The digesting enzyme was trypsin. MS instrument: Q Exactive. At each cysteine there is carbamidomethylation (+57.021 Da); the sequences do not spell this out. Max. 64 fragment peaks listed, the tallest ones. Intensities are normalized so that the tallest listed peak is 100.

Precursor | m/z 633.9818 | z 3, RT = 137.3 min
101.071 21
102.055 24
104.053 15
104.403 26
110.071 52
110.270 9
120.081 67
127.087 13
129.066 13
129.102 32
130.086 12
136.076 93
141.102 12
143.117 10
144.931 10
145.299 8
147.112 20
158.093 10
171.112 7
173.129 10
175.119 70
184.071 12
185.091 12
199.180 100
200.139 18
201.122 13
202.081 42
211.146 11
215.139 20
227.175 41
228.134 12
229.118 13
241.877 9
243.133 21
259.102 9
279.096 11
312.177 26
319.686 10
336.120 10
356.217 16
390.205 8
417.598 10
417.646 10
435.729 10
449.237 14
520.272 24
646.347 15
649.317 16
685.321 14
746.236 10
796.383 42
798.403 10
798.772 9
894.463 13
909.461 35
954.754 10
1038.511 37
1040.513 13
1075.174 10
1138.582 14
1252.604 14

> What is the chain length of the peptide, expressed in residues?
16 residues long.

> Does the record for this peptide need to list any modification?
No, none to report.

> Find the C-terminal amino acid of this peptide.
Arginine (R)

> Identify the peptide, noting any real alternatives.
ILNSGYDVEIFEAHHR - 0.99

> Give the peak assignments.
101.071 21 unknown
102.055 24 immonium E
104.053 15 unknown
104.403 26 unknown
110.071 52 immonium H
110.270 9 unknown
120.081 67 immonium F
127.087 13 unknown
129.066 13 unknown
129.102 32 unknown
130.086 12 unknown
136.076 93 immonium Y
141.102 12 unknown
143.117 10 unknown
144.931 10 unknown
145.299 8 unknown
147.112 20 unknown
158.093 10 y1-NH3
171.112 7 unknown
173.129 10 unknown
175.119 70 y1
184.071 12 internal-NS-H2O
185.091 12 unknown
199.180 100 a2
200.139 18 internal-LN-CO
201.122 13 internal-VE-CO
202.081 42 internal-NS
211.146 11 unknown
215.139 20 internal-EI-CO
227.175 41 b2
228.134 12 internal-LN
229.118 13 internal-VE
241.877 9 unknown
243.133 21 internal-EI
259.102 9 internal-NSG
279.096 11 internal-YD
312.177 26 y2
319.686 10 unknown
336.120 10 internal-GYD
356.217 16 unknown
390.205 8 unknown
417.598 10 unknown
417.646 10 unknown
435.729 10 unknown
449.237 14 y3
520.272 24 y4
646.347 15 unknown
649.317 16 y5
685.321 14 unknown
746.236 10 unknown
796.383 42 y6
798.403 10 unknown
798.772 9 unknown
894.463 13 unknown
909.461 35 y7
954.754 10 unknown
1038.511 37 y8
1040.513 13 unknown
1075.174 10 unknown
1138.582 14 unknown
1252.604 14 y10

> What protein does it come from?
4-hydroxy-tetrahydrodipicolinate reductase (dapB, Q7WGH5), residues 145 to 160.